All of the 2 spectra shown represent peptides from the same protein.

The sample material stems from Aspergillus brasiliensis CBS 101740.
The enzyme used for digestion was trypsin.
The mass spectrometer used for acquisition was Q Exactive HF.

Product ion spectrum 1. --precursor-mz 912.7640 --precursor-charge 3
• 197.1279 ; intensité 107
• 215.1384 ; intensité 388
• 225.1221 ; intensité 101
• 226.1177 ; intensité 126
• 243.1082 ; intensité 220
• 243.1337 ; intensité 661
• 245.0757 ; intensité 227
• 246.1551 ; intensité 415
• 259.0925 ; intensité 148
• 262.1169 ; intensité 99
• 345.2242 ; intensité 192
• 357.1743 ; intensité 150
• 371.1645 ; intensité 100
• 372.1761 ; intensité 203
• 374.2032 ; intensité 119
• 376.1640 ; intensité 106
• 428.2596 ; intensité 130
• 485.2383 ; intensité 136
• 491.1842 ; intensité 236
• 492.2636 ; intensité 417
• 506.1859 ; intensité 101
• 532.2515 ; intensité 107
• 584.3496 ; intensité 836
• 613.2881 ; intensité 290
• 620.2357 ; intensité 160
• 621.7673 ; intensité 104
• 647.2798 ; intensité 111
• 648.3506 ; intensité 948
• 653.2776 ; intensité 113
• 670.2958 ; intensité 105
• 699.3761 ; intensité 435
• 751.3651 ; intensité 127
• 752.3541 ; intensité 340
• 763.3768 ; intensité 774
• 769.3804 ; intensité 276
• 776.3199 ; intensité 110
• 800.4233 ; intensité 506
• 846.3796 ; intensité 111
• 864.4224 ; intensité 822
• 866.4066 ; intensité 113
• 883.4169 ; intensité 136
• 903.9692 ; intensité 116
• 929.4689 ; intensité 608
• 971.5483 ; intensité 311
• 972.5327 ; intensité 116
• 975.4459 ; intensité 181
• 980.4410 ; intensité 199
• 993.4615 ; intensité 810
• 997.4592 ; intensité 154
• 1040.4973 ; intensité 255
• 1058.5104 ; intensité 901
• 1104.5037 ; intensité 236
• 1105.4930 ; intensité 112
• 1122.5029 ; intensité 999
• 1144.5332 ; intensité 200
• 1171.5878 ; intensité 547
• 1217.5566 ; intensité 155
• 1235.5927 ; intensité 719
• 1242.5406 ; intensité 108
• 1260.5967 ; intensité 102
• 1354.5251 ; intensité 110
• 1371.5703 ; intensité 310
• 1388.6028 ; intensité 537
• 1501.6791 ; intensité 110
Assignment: IENQQGVNNFDEILEETDGVM[+15.9949]VAR
Estimated confidence: very strong, 99%
Other candidates: none in contention
Fragment annotation:
mz,ion
215.1384,a(2)
225.1221,b(2)-18
243.1082,int NQ
243.1337,b(2)
245.0757,int DE
246.1551,y(2)
259.0925,int EE
262.1169,int NF
345.2242,y(3)
357.1743,b(3)
371.1645,int NQQ
372.1761,int LEE
428.2596,y(4)-64
485.2383,b(4)
491.1842,int NNFD
492.2636,y(4)
506.1859,int NFDE
584.3496,y(6)-64
613.2881,b(5)
648.3506,y(6)
653.2776,b(6)-17
699.3761,y(7)-64
751.3651,b(7)-18
752.3541,b(7)-17
763.3768,y(7)
769.3804,b(7)
800.4233,y(8)-64
864.4224,y(8)
866.4066,b(8)-17
883.4169,b(8)
929.4689,y(9)-64
975.4459,y(9)-18
980.4410,b(9)-17
993.4615,y(9)
997.4592,b(9)
1058.5104,y(10)-64
1104.5037,y(10)-18
1105.4930,y(10)-17
1122.5029,y(10)
1144.5332,b(10)
1171.5878,y(11)-64
1235.5927,y(11)
1242.5406,b(11)-17
1371.5703,b(12)-17
1388.6028,b(12)
1501.6791,b(13)

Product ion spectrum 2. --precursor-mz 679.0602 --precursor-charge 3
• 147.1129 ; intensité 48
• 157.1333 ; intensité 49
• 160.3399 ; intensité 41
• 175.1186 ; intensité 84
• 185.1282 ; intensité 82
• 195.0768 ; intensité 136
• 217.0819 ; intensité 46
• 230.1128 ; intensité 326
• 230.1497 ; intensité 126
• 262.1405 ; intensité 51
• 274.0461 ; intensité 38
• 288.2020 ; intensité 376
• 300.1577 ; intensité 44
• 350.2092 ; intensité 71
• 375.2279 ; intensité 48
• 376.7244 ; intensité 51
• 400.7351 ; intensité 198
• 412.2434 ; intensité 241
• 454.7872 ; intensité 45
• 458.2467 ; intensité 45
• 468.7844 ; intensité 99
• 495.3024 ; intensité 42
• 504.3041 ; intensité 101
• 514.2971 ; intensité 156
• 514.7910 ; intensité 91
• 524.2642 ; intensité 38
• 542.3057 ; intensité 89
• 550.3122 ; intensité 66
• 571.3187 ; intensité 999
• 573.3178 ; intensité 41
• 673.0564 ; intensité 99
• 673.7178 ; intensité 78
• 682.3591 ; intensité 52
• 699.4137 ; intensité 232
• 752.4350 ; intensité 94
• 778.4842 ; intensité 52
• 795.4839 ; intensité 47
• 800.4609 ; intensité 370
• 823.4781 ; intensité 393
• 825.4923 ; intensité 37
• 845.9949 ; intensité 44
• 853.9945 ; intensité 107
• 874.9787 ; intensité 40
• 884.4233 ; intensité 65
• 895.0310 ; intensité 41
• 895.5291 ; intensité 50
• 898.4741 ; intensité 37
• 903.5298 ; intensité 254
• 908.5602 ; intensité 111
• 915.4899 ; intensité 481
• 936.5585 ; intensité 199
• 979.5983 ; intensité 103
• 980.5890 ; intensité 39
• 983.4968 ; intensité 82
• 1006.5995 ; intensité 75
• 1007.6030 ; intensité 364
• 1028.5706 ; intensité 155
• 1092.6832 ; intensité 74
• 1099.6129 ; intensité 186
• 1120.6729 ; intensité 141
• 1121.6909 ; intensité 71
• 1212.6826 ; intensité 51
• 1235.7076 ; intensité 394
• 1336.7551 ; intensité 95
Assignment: TQVGRPLAIALDTKGPEIR
Estimated confidence: very strong, 99%
Other candidates: none in contention
Fragment annotation:
mz,ion
157.1333,int LA-28
175.1186,y(1)
185.1282,int LA
217.0819,int DT
230.1128,b(2)
230.1497,int TK
288.2020,y(2)
350.2092,y(6)^2
376.7244,b(7)^2
400.7351,y(7)^2
412.2434,b(8)^2
458.2467,y(8)^2
468.7844,b(9)^2
495.3024,b(10)-18^2
504.3041,b(10)^2
514.2971,y(4)
514.7910,y(9)^2
542.3057,b(5)
550.3122,y(10)^2
571.3187,y(5)
673.0564,precursor-18^3
699.4137,y(6)
752.4350,b(7)
795.4839,a(8)
800.4609,y(7)
823.4781,b(8)
825.4923,y(15)^2
853.9945,y(16)^2
895.0310,y(17)-17^2
895.5291,y(17)-17^2+i
898.4741,y(8)-17
903.5298,y(17)^2
908.5602,a(9)
915.4899,y(8)
936.5585,b(9)
979.5983,a(10)
1007.6030,b(10)
1028.5706,y(9)
1092.6832,a(11)
1099.6129,y(10)
1120.6729,b(11)
1212.6826,y(11)
1235.7076,b(12)
1336.7551,b(13)

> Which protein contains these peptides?
Pyruvate kinase (ASPBRDRAFT_29814, A0A1L9UMT3).

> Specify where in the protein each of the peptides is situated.
TQVGRPLAIALDTKGPEIR (87-105), IENQQGVNNFDEILEETDGVMVAR (255-278).

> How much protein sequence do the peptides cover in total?
The sequence coverage is 43 of 526 residues, equal to 8%.